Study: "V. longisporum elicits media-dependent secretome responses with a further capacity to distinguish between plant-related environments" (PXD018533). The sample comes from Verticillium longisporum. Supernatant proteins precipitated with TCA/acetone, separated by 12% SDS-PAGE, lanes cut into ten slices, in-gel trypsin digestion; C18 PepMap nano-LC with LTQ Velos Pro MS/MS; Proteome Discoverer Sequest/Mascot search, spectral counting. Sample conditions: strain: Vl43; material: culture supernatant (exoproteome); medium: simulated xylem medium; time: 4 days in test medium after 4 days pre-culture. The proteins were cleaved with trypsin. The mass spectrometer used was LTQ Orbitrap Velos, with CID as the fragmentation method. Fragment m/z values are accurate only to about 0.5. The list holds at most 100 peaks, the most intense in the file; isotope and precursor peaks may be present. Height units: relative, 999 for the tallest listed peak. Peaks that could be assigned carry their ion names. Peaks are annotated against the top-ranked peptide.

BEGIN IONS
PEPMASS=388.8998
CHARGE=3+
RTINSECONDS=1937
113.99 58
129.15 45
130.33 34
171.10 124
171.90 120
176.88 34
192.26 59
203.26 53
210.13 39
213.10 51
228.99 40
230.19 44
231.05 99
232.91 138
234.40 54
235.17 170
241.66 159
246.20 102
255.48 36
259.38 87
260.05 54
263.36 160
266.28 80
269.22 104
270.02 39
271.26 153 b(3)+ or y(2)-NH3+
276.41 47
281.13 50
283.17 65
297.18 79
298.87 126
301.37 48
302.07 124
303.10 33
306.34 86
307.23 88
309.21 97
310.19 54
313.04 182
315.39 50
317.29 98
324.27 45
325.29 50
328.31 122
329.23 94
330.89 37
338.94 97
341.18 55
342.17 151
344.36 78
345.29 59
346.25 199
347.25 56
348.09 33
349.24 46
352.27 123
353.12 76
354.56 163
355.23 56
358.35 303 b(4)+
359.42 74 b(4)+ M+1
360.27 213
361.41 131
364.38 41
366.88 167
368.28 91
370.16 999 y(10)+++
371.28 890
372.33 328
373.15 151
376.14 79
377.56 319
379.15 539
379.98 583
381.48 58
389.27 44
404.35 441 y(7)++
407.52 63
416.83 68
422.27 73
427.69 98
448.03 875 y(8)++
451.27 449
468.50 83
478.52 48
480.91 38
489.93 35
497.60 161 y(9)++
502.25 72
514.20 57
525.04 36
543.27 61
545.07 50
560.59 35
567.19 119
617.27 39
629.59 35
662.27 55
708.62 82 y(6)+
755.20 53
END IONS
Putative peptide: GNVSVGHLIIR - 85%
Calculated monoisotopic mass: 1163.6775 Da | Mass error: +0.1 ppm | Intensity explained: 24% | Precursor neutral mass: 1163.678 Da